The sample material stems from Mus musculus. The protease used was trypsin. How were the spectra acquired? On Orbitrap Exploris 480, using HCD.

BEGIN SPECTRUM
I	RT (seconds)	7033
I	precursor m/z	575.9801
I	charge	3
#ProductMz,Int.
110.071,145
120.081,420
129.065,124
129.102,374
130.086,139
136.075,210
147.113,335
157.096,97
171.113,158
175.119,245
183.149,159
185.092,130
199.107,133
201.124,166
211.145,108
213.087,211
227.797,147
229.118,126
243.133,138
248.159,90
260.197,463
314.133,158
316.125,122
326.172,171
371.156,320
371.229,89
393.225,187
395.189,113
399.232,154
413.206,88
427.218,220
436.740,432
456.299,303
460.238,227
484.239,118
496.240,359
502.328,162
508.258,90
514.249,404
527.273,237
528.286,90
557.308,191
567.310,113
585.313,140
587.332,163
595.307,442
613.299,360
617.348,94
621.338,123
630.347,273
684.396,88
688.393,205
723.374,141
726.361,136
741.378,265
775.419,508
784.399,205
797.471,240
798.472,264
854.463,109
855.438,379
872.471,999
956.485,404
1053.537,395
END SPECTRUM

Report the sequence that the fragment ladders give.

Since the precursor at m/z 575.9801 has charge 3+, its neutral mass is 1724.918 Da.

y series read C-terminus first; origin at water plus a proton (19.018):
y1 147.113: +128.095 = K
y2 260.197: +113.084 = L/I
y4 502.328: +242.131 = perhaps E + L/I, or K + N (order unknown)
y5 617.348: +115.020 = D
y6 688.393: +71.045 = A
y7 775.419: +87.026 = S
y8 872.471: +97.052 = P
From the end of the y ladder to the whole peptide (MH+): 853.45 = residues left unassigned

In the b series, reading runs from the N-terminus and begins at a proton (1.007):
b2 199.107: +198.100 = perhaps P + T (order unknown)
b3 314.133: +115.026 = D
b4 427.218: +113.085 = L/I
b5 514.249: +87.031 = S
b7 741.378: +227.129 = perhaps A + R, or L/I + N, or Q + V (order unknown)
b8 854.463: +113.085 = L/I

The steps fix {198.100}DLS{227.129}LPSAD{242.131}LK, where a mass stands for residues that they leave open. Leu and Ile weigh the same, so both are written L.

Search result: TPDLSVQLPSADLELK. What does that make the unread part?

198.100: TP, 198.100 by calculation
227.129: VQ, 227.127 by calculation
242.131: LE, 242.127 by calculation
Peptide mass: 1724.920 Da (calculated).

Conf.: high
Peaks accounted for: 147.113 y1, 260.197 y2, 502.328 y4, 617.348 y5, 688.393 y6, 775.419 y7, 872.471 y8, 436.740 y8^2, 557.308 y10^2, 199.107 b2, 314.133 b3, 427.218 b4, 514.249 b5, 741.378 b7, 854.463 b8, 129.102 y1-H2O, 130.086 y1-NH3, 371.229 y3-H2O, 855.438 y8-NH3, 496.240 b5-H2O, 595.307 b6-H2O, 723.374 b7-H2O, 171.113 a2, 157.096 int(PS-CO), 183.149 int(LP-CO), 185.092 int(PS), 201.124 int(LS), 211.145 int(LP), 213.087 int(PD), 229.118 int(DL), 243.133 int(LE), 326.172 int(PDL), 371.156 int(PSAD), 484.239 int(PSADL)